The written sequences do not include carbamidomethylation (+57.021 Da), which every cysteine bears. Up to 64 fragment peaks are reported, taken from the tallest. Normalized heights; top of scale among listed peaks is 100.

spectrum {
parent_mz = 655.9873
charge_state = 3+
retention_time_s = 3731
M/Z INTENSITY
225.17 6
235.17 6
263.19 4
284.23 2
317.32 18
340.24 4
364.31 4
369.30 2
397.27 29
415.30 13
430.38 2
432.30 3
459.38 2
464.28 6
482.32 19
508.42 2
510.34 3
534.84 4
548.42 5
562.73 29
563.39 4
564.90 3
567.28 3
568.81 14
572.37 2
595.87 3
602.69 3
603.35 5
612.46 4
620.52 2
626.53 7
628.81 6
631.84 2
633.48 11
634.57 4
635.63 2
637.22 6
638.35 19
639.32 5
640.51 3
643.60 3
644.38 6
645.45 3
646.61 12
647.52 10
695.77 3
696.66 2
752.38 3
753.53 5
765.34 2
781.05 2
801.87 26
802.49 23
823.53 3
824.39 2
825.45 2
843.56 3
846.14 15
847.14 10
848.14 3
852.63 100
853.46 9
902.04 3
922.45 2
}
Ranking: {"YVTPDGEEEGM(ox)GIIPSKK": 0.99}
Modified residues: oxidation on M11 | Precursor error: -0.0 ppm | Backbone bonds with an ion: 7 of 17 | Measured neutral mass: 1964.940 Da | Order not shown by the fragments: Y1-V2, D5-G6, E7-I13, P15-S16
Assignments: 459.38 y4+ | 572.37 y5+ | 753.53 y14++ | 801.87 y15++ | 852.63 y16++ | 568.81 y16+++ | 263.19 b2+ | 364.31 b3+ | 633.48 b6+ | 317.32 b6++ | 846.14 b16++ | 235.17 a2+ | 634.57 b6+ isotope

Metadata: Source species: Magallana gigas. The protease used was trypsin. Fragmentation = CID. Low-resolution MS/MS; allow 0.5 m/z on fragment masses.